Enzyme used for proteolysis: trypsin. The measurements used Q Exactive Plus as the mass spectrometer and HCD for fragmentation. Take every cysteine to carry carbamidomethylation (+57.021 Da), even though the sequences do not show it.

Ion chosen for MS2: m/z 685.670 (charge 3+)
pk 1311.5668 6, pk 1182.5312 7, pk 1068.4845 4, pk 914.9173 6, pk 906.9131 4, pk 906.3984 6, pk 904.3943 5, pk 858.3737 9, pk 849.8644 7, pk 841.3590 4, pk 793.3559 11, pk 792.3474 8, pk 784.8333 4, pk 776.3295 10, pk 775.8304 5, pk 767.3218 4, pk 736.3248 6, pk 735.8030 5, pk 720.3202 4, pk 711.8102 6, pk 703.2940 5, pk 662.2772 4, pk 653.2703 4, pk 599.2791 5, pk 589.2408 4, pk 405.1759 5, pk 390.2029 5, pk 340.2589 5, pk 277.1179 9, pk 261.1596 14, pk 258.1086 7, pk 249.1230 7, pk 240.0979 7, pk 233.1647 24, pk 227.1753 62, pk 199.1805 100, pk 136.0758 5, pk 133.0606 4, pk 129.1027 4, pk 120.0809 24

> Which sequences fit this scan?
IIIFEQENFQGHSHELN
P(correct): 99%

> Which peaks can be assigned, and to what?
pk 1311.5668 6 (y11), pk 1182.5312 7 (y10), pk 1068.4845 4 (y9), pk 914.9173 6 (y15(2+)), pk 906.9131 4 (unassigned), pk 906.3984 6 (y15-NH3(2+)), pk 904.3943 5 (y8-NH3), pk 858.3737 9 (y14(2+)), pk 849.8644 7 (y14-NH3(2+)), pk 841.3590 4 (unassigned), pk 793.3559 11 (y7), pk 792.3474 8 (unassigned), pk 784.8333 4 (y13(2+)), pk 776.3295 10 (y7-NH3), pk 775.8304 5 (y13-H2O(2+)), pk 767.3218 4 (unassigned), pk 736.3248 6 (y6), pk 735.8030 5 (unassigned), pk 720.3202 4 (y12(2+)), pk 711.8102 6 (y12-NH3(2+)), pk 703.2940 5 (unassigned), pk 662.2772 4 (unassigned), pk 653.2703 4 (unassigned), pk 599.2791 5 (y5), pk 589.2408 4 (unassigned), pk 405.1759 5 (int. FEQ), pk 390.2029 5 (int. IFE), pk 340.2589 5 (b3), pk 277.1179 9 (int. FE), pk 261.1596 14 (int. IF), pk 258.1086 7 (int. EQ), pk 249.1230 7 (int. FE-CO), pk 240.0979 7 (int. EQ-H2O), pk 233.1647 24 (int. IF-CO), pk 227.1753 62 (b2), pk 199.1805 100 (a2), pk 136.0758 5 (unassigned), pk 133.0606 4 (y1), pk 129.1027 4 (unassigned), pk 120.0809 24 (immonium F)

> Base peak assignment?
m/z 199.1805 represents a2, namely the first 2 residues (II), charge 1+, minus CO.